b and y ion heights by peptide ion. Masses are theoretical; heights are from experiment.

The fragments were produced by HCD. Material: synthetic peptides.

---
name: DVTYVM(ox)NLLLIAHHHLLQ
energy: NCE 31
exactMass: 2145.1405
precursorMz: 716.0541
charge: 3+
mz: [147.076, 215.103, 260.160, 316.150, 479.214, 510.303, 597.859, 647.362, 711.422, 784.421, 784.940, 834.474, 855.458, 916.006, 966.530, 968.542, 1081.626, 1194.711, 1307.795, 1421.838]
intensity: [36, 100, 26, 48, 11, 19, 10, 34, 12, 36, 56, 74, 51, 21, 41, 44, 49, 37, 7, 11]
label: ["y1", "b2", "y2", "b3", "b4", "y4", "y10^2+", "y5", "y12^2+", "y6", "y13^2+", "y14^2+", "y7", "y15^2+", "y16^2+", "y8", "y9", "y10", "y11", "y12"]

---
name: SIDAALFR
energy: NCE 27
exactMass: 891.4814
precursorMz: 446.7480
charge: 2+
mz: [175.119, 201.123, 316.150, 322.187, 387.187, 403.232, 435.271, 458.225, 506.309, 577.346, 692.373, 805.457]
intensity: [4, 18, 7, 3, 1, 1, 6, 1, 12, 20, 100, 1]
label: ["y1", "b2", "b3", "y2", "b4", "y7^2+", "y3", "b5", "y4", "y5", "y6", "y7"]

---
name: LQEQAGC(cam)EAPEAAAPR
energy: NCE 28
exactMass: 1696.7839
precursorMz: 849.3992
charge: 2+
mz: [175.119, 242.150, 272.172, 343.209, 371.193, 414.246, 485.283, 499.251, 570.288, 627.310, 711.378, 728.828, 782.416, 787.340, 792.857, 911.458, 916.383, 987.420, 1071.489, 1128.510, 1199.547, 1327.606, 1456.649]
intensity: [8, 57, 35, 27, 27, 13, 16, 13, 21, 6, 100, 10, 43, 7, 8, 32, 10, 10, 29, 94, 68, 30, 31]
label: ["y1", "b2", "y2", "y3", "b3", "y4", "y5", "b4", "b5", "b6", "y7", "y14^2+", "y8", "b7", "y15^2+", "y9", "b8", "b9", "y10", "y11", "y12", "y13", "y14"]

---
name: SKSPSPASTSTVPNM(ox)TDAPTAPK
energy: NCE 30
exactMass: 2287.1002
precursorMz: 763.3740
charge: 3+
mz: [147.113, 216.134, 244.166, 303.166, 315.203, 400.219, 416.250, 422.214, 474.229, 487.251, 513.303, 516.254, 531.250, 565.788, 579.777, 584.340, 655.341, 671.336, 699.367, 742.373, 744.854, 795.377, 800.415, 843.421, 852.891, 852.909, 888.409, 930.453, 947.450, 987.460, 993.478, 1031.500, 1061.493, 1130.569, 1158.546]
intensity: [3, 8, 42, 1, 14, 1, 2, 1, 1, 2, 23, 1, 4, 2, 100, 21, 4, 2, 25, 3, 2, 1, 19, 3, 3, 3, 2, 1, 8, 2, 2, 3, 8, 16, 39]
label: ["y1", "b2", "y2", "b3", "y3", "b4", "y4", "b9^2+", "y9^2+", "b5", "y5", "b11^2+", "y10^2+", "b12^2+", "y11^2+", "y6", "b7", "b14^2+", "y7", "b8", "b15^2+", "b16^2+", "y8", "b9", "b17^2+", "y17^2+", "b18^2+", "b10", "y9", "b20^2+", "y20^2+", "b11", "y10", "b12", "y11"]

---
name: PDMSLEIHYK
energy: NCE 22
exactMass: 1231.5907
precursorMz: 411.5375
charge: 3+
mz: [147.113, 213.087, 224.121, 280.663, 310.176, 344.127, 345.184, 401.727, 431.159, 445.243, 447.235, 462.218, 510.763, 544.244, 560.319, 568.276, 673.286, 689.362, 802.446, 889.478]
intensity: [15, 43, 21, 77, 40, 21, 15, 11, 52, 37, 70, 21, 55, 29, 76, 100, 37, 58, 19, 36]
label: ["y1", "b2", "y3^2+", "y4^2+", "y2", "b3", "y5^2+", "y6^2+", "b4", "y7^2+", "y3", "b8^2+", "y8^2+", "b5", "y4", "y9^2+", "b6", "y5", "y6", "y7"]

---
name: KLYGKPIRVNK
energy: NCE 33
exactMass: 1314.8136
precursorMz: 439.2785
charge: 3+
mz: [147.113, 242.186, 261.156, 360.224, 363.735, 405.250, 427.782, 456.293, 462.271, 516.325, 537.825, 585.361, 590.366, 594.367, 629.409, 726.462, 854.557, 911.578, 1074.642]
intensity: [9, 4, 3, 2, 18, 2, 5, 8, 3, 6, 23, 3, 2, 16, 8, 100, 3, 18, 2]
label: ["y1", "b2", "y2", "y3", "y6^2+", "b3", "y7^2+", "y8^2+", "b4", "y4", "y9^2+", "b10^2+", "b5", "y10^2+", "y5", "y6", "y7", "y8", "y9"]

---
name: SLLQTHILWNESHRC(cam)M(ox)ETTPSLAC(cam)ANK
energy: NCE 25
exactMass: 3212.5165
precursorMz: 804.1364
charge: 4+
mz: [147.113, 261.156, 314.207, 332.193, 430.718, 442.266, 453.774, 481.242, 492.223, 543.314, 546.814, 563.261, 603.835, 625.981, 626.947, 668.356, 669.961, 676.345, 680.373, 707.975, 718.007, 751.690, 763.377, 770.002, 785.372, 807.696, 827.871, 845.391, 846.734, 858.452, 860.429, 884.428, 891.077, 896.400, 906.541, 908.107, 924.760, 939.916, 961.451, 961.477, 967.446, 1004.438, 1005.141, 1061.459, 1076.507, 1127.031, 1154.499, 1177.554, 1211.041, 1335.706]
intensity: [5, 7, 13, 6, 86, 2, 2, 9, 9, 3, 2, 17, 4, 1, 3, 2, 2, 11, 4, 4, 10, 21, 17, 6, 48, 3, 5, 5, 3, 3, 100, 3, 13, 8, 9, 3, 20, 9, 19, 19, 22, 7, 43, 6, 2, 3, 3, 17, 3, 2]
label: ["y1", "y2", "b3", "y3", "y8^2+", "b4", "b8^2+", "y9^2+", "y4", "b5", "b9^2+", "y5", "b10^2+", "b15^3+", "y16^3+", "b11^2+", "y17^3+", "y6", "b6", "y18^3+", "b17^3+", "b18^3+", "y7", "y19^3+", "b19^3+", "y20^3+", "y14^2+", "y21^3+", "b21^3+", "b14^2+", "y8", "b22^3+", "y22^3+", "y15^2+", "b8", "b23^3+", "y23^3+", "y16^2+", "b24^3+", "y9", "y24^3+", "y17^2+", "y25^3+", "y18^2+", "b17^2+", "b18^2+", "y19^2+", "b19^2+", "y20^2+", "b11"]

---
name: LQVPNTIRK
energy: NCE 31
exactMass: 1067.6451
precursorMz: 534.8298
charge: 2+
mz: [147.113, 242.150, 303.214, 341.218, 364.724, 414.259, 416.298, 478.288, 631.389, 728.441, 827.510]
intensity: [2, 80, 2, 11, 13, 9, 1, 2, 3, 100, 36]
label: ["y1", "b2", "y2", "b3", "y6^2+", "y7^2+", "y3", "y8^2+", "y5", "y6", "y7"]

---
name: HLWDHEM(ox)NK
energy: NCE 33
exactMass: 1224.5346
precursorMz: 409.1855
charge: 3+
mz: [147.113, 251.150, 261.156, 337.650, 345.161, 395.163, 408.191, 409.683, 437.230, 483.200, 488.203, 537.234, 540.222, 544.745, 552.257, 674.293, 689.315, 789.320, 818.358, 975.399]
intensity: [28, 100, 18, 10, 50, 3, 13, 50, 10, 9, 4, 13, 7, 3, 66, 9, 15, 10, 5, 2]
label: ["y1", "b2", "y2", "y5^2+", "b5^2+", "y6^2+", "y3", "b6^2+", "b3", "b7^2+", "y7^2+", "y4", "b8^2+", "y8^2+", "b4", "y5", "b5", "y6", "b6", "y7"]

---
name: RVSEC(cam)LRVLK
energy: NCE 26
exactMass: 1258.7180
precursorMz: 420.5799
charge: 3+
mz: [147.113, 236.629, 256.177, 260.197, 314.729, 316.645, 343.209, 359.265, 394.744, 451.237, 472.251, 500.771, 502.781, 515.366, 552.316, 557.313, 628.450, 632.282, 745.366, 788.481, 1004.556]
intensity: [18, 1, 1, 3, 1, 1, 3, 1, 3, 28, 10, 40, 2, 4, 1, 100, 3, 4, 1, 2, 1]
label: ["y1", "b4^2+", "b2", "y2", "y5^2+", "b5^2+", "b3", "y3", "y6^2+", "b7^2+", "b4", "b8^2+", "y8^2+", "y4", "y9^2+", "b9^2+", "y5", "b5", "b6", "y6", "y8"]

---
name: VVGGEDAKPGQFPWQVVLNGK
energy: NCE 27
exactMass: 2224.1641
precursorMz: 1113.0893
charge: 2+
mz: [147.113, 199.144, 204.134, 313.187, 318.177, 431.261, 442.230, 530.330, 557.257, 628.294, 629.398, 735.399, 756.389, 798.894, 834.965, 848.428, 853.441, 892.478, 897.962, 910.463, 943.536, 954.504, 956.999, 985.510, 1011.526, 1014.021, 1038.521, 1040.589, 1063.555, 1185.590, 1187.657, 1282.643, 1315.716, 1372.737, 1469.790, 1596.781, 1668.922, 1695.849, 1794.917, 1908.001]
intensity: [2, 3, 9, 3, 29, 38, 8, 26, 22, 35, 9, 8, 50, 11, 29, 11, 5, 7, 5, 3, 2, 2, 2, 7, 4, 22, 13, 35, 5, 25, 15, 3, 2, 4, 100, 8, 8, 10, 13, 8]
label: ["y1", "b2", "y2", "b4", "y3", "y4", "b5", "y5", "b6", "b7", "y6", "y13^2+", "b8", "b15^2+", "y15^2+", "b16^2+", "b9", "y16^2+", "b17^2+", "b10", "y8", "b18^2+", "y17^2+", "y18^2+", "b19^2+", "y19^2+", "b11", "y9", "y20^2+", "b12", "y10", "b13", "y11", "y12", "y13", "b15", "y15", "b16", "b17", "b18"]

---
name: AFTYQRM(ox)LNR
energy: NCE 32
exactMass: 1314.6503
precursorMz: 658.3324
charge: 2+
mz: [175.119, 219.113, 289.162, 320.160, 402.246, 417.224, 498.756, 767.383, 1027.503, 1141.546]
intensity: [100, 67, 15, 33, 15, 11, 8, 20, 11, 24]
label: ["y1", "b2", "y2", "b3", "y3", "y6^2+", "y7^2+", "b6", "b8", "b9"]

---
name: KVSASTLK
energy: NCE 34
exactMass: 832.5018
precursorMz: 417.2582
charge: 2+
mz: [147.113, 260.197, 361.245, 448.277, 519.314, 574.320, 606.346, 687.404, 705.414]
intensity: [43, 17, 6, 5, 5, 4, 100, 4, 45]
label: ["y1", "y2", "y3", "y4", "y5", "b6", "y6", "b7", "y7"]

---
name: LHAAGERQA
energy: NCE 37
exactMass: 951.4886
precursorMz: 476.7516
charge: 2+
mz: [251.150, 322.187, 374.215, 420.210, 503.257, 560.279, 631.316, 702.353]
intensity: [58, 9, 7, 11, 2, 16, 49, 100]
label: ["b2", "b3", "y3", "y8^2+", "y4", "y5", "y6", "y7"]